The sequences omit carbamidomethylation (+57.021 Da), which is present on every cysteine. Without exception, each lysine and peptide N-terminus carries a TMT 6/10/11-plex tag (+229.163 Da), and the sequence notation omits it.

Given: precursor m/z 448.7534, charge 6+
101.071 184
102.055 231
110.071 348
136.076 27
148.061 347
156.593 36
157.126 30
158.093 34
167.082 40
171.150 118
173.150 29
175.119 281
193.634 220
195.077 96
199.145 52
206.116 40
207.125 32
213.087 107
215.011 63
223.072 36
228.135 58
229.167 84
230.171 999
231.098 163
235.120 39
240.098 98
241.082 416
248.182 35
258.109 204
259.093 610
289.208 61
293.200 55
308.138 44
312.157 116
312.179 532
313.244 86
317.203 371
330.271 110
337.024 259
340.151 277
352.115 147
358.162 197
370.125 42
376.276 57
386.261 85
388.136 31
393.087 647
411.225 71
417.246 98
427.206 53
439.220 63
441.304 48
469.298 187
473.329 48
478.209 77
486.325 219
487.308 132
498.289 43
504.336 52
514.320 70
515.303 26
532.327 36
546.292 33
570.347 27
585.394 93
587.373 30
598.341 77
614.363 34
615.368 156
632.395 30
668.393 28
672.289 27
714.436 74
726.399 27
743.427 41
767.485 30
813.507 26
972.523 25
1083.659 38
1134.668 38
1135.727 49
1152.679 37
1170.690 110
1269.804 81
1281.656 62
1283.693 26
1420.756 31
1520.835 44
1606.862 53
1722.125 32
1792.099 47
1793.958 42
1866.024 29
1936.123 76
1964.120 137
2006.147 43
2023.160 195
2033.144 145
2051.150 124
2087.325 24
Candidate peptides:
1. SPPSQKSPHDSKSPLDHR, confident, 99%
PTMs: only the fixed ones
Chemical formula: C108[13C]12H194N31[15N]3O35
Monoisotopic mass: 2686.4759 Da
Mass error: +0.3 ppm
Share of listed intensity explained: 36%
From protein: Chromodomain-helicase-DNA-binding protein 2 (CHD2, O14647)
Protein positions: 1789-1806
Species: Homo sapiens
Precursor neutral mass: 2686.477 Da
Stretches of unproven order: P2-S4, D10-S11, P14-L15
Fragment annotation:
- Q immonium, 101.07
- H immonium, 110.07
- y2^2+, 156.59
- y1-NH3, 158.09
- y1, 175.12
- tag ion, 230.17
- a1, 289.21
- y2, 312.18
- b1, 317.20
- a2, 386.26
- y3, 427.21
- int(SKS-H2O), 514.32
- int(SKS), 532.33
- a4, 570.35
- b4, 598.34
- b5, 726.40
- b6, 1083.66
- b7-H2O, 1152.68
- b7, 1170.69
- y9, 1283.69
- y10, 1420.76
- b11, 1606.86
- a12, 1936.12
- b12, 1964.12
- a13, 2023.16
- b13-H2O, 2033.14
- b13, 2051.15

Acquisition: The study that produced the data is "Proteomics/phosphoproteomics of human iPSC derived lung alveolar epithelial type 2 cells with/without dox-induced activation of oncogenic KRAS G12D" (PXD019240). The biological source of the sample is Homo sapiens. Sample conditions: strain: iPSC line with NKX2-1 GFP and SFTPC tdTomato reporters; material: iPSC-derived alveolar epithelial type 2 cells; genotype: doxycycline-inducible KRAS G12D in AAVS1; extract: whole proteome; tmt mix: doxycycline vs vehicle. The enzyme used for digestion was trypsin. Spectra were acquired on Q Exactive HF-X. Fragment m/z values are singly charged equivalents where a charge could be assigned, and as recorded otherwise.